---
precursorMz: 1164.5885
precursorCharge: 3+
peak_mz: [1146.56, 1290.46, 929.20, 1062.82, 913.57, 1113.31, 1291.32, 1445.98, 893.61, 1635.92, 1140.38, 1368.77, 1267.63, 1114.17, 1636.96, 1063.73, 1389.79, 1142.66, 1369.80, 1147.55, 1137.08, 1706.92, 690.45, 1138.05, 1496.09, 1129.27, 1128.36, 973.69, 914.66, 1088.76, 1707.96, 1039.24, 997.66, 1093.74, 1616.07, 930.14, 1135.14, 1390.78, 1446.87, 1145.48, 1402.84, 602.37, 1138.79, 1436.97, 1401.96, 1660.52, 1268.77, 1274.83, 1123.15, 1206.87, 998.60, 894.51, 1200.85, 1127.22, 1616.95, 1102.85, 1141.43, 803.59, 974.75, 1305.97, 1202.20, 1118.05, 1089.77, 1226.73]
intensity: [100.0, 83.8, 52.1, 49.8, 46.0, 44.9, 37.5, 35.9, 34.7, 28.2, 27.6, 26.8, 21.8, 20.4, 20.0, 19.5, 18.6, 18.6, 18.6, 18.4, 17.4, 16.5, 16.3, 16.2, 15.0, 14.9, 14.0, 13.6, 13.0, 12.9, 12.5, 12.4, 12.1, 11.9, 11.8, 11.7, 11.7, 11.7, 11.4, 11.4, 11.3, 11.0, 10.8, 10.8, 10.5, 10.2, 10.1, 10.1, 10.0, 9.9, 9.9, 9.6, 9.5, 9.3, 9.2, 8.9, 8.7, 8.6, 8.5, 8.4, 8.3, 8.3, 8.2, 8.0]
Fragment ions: {"690.45": "y_6", "803.59": "y_7 +I", "973.69": "y_9 +GL", "1088.76": "y_10 +D", "1274.83": "y_11 +W", "1389.79": "y_12 +D", "893.61": "y_16++", "929.20": "y_17++ +A", "1062.82": "y_20++ +PAV", "1113.31": "y_21++ +T", "1290.46": "y_24++ +PAW", "1445.98": "y_27++ +PTL", "602.37": "b_5", "913.57": "b_8 +PTL", "1267.63": "b_11 +PAW", "1368.77": "b_12 +T", "1635.92": "b_15 +PAV", "1706.92": "b_16 +A", "1401.96": "b_26++", "1616.07": "b_30++", "914.66": "b_8 13C", "974.75": "y_9 13C", "1089.77": "y_10 13C", "1268.77": "b_11 13C", "1369.80": "b_12 13C", "1390.78": "y_12 13C", "1636.96": "b_15 13C", "1707.96": "b_16 13C"}
Sequences that fit: {"EFPEVPTLPAWTPAVAPEAVDWDGLISEVLSR": "good"}
PTMs: none
Mass error: -6.4 ppm
Cleavages seen: 13 of 31
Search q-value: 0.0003
Protein match: Deoxyribodipyrimidine photo-lyase (PHR2, Q9XHE2)
Protein positions: 227-258
Organism: Chlamydomonas reinhardtii
Residues the ladder does not order: E1-V5, P6-L8, P9-W11, P13-V15, P17-V20, G24-L25, S27-L30, S31-R32

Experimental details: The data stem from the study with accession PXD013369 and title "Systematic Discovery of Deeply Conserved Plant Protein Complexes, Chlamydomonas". The sample was prepared from Chlamydomonas reinhardtii. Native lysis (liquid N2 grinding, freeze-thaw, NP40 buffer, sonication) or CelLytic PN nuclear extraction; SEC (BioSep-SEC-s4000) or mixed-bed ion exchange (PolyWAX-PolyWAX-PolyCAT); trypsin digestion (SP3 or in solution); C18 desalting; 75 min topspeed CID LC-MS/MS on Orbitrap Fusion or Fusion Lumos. Sample details: run type: fraction series; strain: UTEX 2337 (cell wall-less); material: whole cells; extract: nuclear extract (CelLytic PN kit); method: size exclusion fractionation (BioSep-SEC-s4000), Orbitrap Fusion; fraction: 34. The protein sample was treated with trypsin for digestion. The fragment scans are low resolution (about ±0.5 m/z).